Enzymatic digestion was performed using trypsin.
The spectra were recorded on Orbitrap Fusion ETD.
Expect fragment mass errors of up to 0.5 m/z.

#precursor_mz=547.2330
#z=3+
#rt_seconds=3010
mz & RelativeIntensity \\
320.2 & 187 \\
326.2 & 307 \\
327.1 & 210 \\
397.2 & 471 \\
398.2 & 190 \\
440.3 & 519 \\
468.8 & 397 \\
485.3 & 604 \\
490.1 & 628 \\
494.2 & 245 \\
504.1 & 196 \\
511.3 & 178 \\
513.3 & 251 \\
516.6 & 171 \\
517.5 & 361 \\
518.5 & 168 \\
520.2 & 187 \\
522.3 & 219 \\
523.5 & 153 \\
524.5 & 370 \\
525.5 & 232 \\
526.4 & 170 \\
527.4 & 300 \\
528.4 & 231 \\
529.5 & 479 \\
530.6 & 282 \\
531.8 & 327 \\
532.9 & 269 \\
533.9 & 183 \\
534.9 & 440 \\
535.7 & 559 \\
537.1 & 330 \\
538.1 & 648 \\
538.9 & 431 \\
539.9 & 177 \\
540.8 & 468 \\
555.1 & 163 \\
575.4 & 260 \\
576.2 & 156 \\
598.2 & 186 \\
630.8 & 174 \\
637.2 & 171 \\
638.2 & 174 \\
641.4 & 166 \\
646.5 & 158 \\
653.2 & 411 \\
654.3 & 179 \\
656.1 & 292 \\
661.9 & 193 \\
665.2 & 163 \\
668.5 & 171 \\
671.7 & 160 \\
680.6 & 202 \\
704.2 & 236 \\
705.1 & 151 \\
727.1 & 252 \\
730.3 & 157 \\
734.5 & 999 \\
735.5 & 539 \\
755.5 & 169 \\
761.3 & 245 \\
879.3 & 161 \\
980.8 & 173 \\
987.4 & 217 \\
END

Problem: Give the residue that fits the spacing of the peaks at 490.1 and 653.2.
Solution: The separation is 163.1, consistent with tyrosine (Y) at residue mass 163.1.

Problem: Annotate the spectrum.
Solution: 490.1 y(3) | 653.2 y(4) | 879.3 y(6) | 440.3 y(6) 2+ | 468.8 y(7) 2+ | 661.9 y(10) 2+ | 704.2 b(5) | 761.3 b(6) | 987.4 b(8) | 494.2 b(8) 2+ | 485.3 b(8)-H2O 2+ | 654.3 y(4) 13C

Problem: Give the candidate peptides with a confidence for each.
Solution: WMEQEGPEYWER
Certainty: high, 99%
Alternative assignments: none in contention

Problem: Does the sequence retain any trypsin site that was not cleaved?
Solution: There are none.

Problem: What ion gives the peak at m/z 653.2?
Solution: m/z 653.2, ion y(4), the last 4 residues (YWER), charge 1+.

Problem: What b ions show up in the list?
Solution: b5, b6 and b8.

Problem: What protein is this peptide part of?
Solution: H-2 class I histocompatibility antigen, Q10 alpha chain (H2-Q10, P01898), residues 75 to 86 (shared; other genes: 29).